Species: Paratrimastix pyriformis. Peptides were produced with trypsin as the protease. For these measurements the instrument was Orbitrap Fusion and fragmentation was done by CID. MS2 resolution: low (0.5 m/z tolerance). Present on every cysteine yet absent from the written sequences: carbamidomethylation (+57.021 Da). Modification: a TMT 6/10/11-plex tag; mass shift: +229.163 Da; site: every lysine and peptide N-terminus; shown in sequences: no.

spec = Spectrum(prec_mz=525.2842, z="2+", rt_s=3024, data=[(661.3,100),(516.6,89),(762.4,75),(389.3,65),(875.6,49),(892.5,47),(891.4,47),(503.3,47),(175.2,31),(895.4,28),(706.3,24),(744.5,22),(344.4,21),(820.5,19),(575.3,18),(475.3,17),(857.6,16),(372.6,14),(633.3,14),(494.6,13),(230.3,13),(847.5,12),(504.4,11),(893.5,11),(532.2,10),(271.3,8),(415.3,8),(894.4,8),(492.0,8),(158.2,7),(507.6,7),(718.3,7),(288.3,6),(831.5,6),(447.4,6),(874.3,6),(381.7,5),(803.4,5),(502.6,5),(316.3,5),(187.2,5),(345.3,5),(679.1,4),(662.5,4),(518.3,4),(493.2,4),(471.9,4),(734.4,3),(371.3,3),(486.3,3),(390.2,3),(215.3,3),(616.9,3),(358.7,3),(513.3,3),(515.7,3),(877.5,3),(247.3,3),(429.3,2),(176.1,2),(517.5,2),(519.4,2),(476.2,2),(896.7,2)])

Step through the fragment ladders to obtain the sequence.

The 2+ precursor at m/z 525.2842 corresponds to a neutral mass of 1048.554 Da.

y-ion ladder, read starting at the C-terminus, from H2O plus a proton (19.018):
y1 175.2: +156.2 = R
y2 288.3: +113.1 = L/I
y3 389.3: +101.0 = T
y4 518.3: +129.0 = E
y5 575.3: +57.0 = G
y6 706.3: +131.0 = M
Subtract the last y ion from the whole peptide (MH+): 343.3 = N with the terminal +229.16

Starting from a proton (1.007), the b series reads from the N-terminus:
b1 344.4: +343.4 = N with the terminal +229.16
b2 475.3: +130.9 = M
b3 532.2: +56.9 = G
b4 661.3: +129.1 = E
b5 762.4: +101.1 = T
b6 875.6: +113.2 = L/I
Mass difference, last b ion to MH+ minus H2O: 156.0 = R

So the match is NMGETLR, and its mass works out to 1048.554 Da. These steps cannot tell L from I.

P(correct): 99%
Ion assignments: 661.3 b4 | 516.6 p-H2O++ | 762.4 b5 | 389.3 y3 | 875.6 b6 | 175.2 y1 | 706.3 y6 | 744.5 b5-H2O | 344.4 b1 | 575.3 y5 | 475.3 b2 | 857.6 b6-H2O | 847.5 a6 | 532.2 b3 | 271.3 y2-NH3 | 158.2 y1-NH3 | 288.3 y2 | 447.4 a2 | 316.3 a1 | 518.3 y4 | 734.4 a5 | 371.3 y3-H2O | 390.2 y3 isotope | 476.2 b2 isotope